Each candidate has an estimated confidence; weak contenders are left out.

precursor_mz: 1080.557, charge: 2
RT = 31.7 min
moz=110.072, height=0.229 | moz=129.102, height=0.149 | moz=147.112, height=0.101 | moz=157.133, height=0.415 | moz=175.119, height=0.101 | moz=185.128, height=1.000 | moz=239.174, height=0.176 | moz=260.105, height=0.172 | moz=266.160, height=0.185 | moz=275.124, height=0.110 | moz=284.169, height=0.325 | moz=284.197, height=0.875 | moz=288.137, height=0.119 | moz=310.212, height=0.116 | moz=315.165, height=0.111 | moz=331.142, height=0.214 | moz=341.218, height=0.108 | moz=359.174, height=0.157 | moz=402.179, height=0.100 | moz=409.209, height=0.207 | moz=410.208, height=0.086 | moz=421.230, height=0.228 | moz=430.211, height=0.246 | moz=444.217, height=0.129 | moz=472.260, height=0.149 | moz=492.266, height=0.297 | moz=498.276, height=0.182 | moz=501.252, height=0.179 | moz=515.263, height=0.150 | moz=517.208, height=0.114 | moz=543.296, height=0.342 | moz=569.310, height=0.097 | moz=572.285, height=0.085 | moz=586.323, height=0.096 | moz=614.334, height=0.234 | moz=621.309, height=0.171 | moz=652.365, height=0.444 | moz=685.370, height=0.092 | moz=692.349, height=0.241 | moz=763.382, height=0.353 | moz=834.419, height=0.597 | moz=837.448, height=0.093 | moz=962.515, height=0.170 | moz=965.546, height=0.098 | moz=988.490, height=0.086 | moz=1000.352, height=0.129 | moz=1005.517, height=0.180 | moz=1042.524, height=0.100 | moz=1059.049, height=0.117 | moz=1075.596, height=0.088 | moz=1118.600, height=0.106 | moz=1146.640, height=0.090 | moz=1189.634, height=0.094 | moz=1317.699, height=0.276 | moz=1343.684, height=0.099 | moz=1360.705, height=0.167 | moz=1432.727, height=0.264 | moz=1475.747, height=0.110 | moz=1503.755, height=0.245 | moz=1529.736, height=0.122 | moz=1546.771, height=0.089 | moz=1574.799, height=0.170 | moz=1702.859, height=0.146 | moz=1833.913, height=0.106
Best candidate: AIVMGAAADGNALK[+43.0058]AAAEAHHK
Chance of being right: 85%
Also possible: another sequence or form 15%
PTMs: carbamylation on K14
Share of listed intensity explained: 63%
Bonds covered: 18 of 21
Protein: Peridinin-chlorophyll a-binding protein (PCP, A0A2U8YM09)
Residues: 263-284
Order not shown by the fragments: A1-I2, M4-G5, G10-N11
Explained peaks:
imm. H 110.072
y1-18 129.102
y1 147.112
a2 157.133
b2 185.128
MGA internal 260.105
y2-18 266.160
HH internal 275.124
y2 284.169
b3 284.197
VMG internal 288.137
MGAA internal 331.142
VMGA internal 359.174
y3 421.230
b5 472.260
y4 492.266
b6 543.296
y11-18^2+ 586.323
b7 614.334
y5 621.309
b8 685.370
y6 692.349
y7 763.382
y8 834.419
y20^2+ 988.490
y9 1005.517
y10 1118.600
y11 1189.634
y13-17 1343.684
y13 1360.705
y14 1475.747
y15-17 1529.736
y15 1546.771

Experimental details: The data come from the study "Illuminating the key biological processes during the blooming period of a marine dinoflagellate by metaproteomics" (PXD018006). Source species: Prorocentrum donghaiense. Digestion was done with trypsin. Fragmentation by HCD; spectra measured on Q Exactive HF.